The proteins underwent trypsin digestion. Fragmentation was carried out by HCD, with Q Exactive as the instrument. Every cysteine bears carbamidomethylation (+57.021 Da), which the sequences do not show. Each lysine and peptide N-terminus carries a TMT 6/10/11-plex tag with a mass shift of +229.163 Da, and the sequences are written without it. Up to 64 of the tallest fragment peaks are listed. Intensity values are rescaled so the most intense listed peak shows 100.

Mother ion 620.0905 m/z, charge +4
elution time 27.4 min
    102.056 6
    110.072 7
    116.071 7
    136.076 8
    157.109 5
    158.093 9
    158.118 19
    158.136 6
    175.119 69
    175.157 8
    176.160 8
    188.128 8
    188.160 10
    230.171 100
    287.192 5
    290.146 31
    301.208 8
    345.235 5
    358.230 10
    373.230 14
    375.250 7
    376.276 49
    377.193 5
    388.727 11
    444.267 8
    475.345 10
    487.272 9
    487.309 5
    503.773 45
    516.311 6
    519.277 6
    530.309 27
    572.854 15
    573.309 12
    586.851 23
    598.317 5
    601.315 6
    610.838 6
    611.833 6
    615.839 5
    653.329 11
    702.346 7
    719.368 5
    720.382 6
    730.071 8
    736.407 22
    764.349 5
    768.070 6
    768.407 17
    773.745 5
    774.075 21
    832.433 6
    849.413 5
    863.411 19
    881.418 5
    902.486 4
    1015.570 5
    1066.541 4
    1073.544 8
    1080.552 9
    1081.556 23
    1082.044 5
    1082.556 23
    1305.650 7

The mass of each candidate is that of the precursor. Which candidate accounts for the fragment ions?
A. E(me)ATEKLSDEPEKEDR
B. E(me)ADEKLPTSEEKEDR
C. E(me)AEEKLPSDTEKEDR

C, namely E(me)AEEKLPSDTEKEDR. The b and y ion matches total 10 for A, 7 for B and 15 for C.

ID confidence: 90%
Peak identities:
- 102.06: imm(E)
- 157.11: y1-H2O
- 158.09: y1-NH3
- 175.12: y1
- 230.17: intact tag
- 290.15: y2
- 345.24: a1
- 373.23: b1
- 388.73: y4++
- 444.27: b2
- 503.77: y6++
- 530.31: b5++
- 573.31: b3
- 586.85: b6++
- 615.84: precursor-NH3++++
- 653.33: y9++
- 702.35: b4
- 730.07: b13+++
- 736.41: b9++
- 768.41: b14+++
- 1305.65: y9